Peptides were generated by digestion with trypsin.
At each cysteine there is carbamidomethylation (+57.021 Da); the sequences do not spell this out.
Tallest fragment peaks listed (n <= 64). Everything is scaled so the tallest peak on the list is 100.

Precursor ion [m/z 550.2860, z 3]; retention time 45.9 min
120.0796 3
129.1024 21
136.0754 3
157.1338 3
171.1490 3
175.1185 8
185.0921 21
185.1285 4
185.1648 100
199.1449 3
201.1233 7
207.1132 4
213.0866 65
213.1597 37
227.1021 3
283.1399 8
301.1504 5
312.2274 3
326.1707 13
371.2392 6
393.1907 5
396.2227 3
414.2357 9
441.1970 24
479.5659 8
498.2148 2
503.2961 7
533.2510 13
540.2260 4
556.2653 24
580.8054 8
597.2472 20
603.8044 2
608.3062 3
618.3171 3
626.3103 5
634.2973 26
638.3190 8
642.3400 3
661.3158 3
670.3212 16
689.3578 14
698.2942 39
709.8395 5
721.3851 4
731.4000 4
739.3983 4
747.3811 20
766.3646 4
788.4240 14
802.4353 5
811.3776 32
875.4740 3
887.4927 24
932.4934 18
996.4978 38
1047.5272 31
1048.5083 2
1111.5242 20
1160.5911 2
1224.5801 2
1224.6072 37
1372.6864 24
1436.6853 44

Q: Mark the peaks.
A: {"y1 +R": 175.1185, "y3 +SM": 393.1907, "y4 +M[Oxidation]": 540.2260, "y5 +G": 597.2472, "y6 +T": 698.2942, "y7 +L": 811.3776, "y9 +GK": 996.4978, "y10 +N[Deamidated]": 1111.5242, "y10++": 556.2653, "y11 +L": 1224.6072, "y12++ +D": 670.3212, "y13 +P": 1436.6853, "y13+++": 479.5659, "b2 +VI": 213.1597, "y5-CH4SO": 533.2510, "y6-CH4SO": 634.2973, "y7-CH4SO": 747.3811, "y8-CH4SO": 875.4740, "y9-CH4SO": 932.4934, "y10-CH4SO": 1047.5272, "y11-H2O++": 603.8044, "y12-CH4SO++": 638.3190, "y12-H2O++": 661.3158, "y13-CH4SO": 1372.6864, "y13-H2O++": 709.8395, "a2": 185.1648, "int. PD-CO": 185.0921, "int. PD": 213.0866, "int. N[Deamidated]GK": 301.1504, "int. IPD": 326.1707, "int. LN[Deamidated]GK": 414.2357, "int. PDLN[Deamidated]": 441.1970, "int. PDLN[Deamidated]GK": 626.3103}

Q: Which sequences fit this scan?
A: {"VIPDLN[Deamidated]GKLTGM[Oxidation]SMR": "95%"}